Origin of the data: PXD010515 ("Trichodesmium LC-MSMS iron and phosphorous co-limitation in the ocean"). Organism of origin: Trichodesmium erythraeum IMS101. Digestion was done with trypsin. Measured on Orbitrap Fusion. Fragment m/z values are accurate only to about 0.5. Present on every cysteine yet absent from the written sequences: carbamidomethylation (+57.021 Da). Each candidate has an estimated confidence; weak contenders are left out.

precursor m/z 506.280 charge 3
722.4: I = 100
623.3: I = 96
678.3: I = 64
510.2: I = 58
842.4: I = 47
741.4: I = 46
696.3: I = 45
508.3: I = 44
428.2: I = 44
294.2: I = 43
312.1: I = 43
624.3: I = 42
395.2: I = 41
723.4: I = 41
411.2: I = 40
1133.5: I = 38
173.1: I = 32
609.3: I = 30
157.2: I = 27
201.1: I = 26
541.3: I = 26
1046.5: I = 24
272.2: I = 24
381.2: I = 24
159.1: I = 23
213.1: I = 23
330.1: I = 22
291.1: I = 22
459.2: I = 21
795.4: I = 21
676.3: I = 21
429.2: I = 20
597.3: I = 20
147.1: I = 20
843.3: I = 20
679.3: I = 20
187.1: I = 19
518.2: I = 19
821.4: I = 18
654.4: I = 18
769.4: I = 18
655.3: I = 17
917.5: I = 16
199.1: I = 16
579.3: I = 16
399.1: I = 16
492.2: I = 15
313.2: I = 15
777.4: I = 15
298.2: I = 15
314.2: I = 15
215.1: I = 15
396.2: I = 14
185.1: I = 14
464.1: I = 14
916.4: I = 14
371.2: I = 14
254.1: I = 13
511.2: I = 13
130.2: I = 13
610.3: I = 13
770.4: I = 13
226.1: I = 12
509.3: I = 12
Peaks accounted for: 147.1 [y1 +K]; 294.2 [y2 +F]; 508.3 [y4 +LT]; 623.3 [y5 +D]; 312.1 [y5 2+]; 722.4 [y6 +V]; 821.4 [y7 +V]; 411.2 [y7 2+]; 298.2 [b3 +VPT]; 510.2 [b5 +PD]; 609.3 [b6 +V]; 696.3 [b7 +S]; 795.4 [b8 +V]; 492.2 [b5-H2O]; 678.3 [b7-H2O]; 777.4 [b8-H2O]; 395.2 [y3 or b4]; 509.3 [y4 isotope]; 511.2 [b5 isotope]; 624.3 [y5 isotope]; 679.3 [b7-H2O isotope]; 723.4 [y6 isotope]
Match: VPTPDVSVVDLTFK
Estimated probability: 98%
Not ruled out: none close
Elemental formula: C70H113N15O22
Intensity explained: 49%
Species: Trichodesmium erythraeum
Neutral mass: 1515.818 Da
Order taken from the database: V1-T3, P4-D5, L11-T12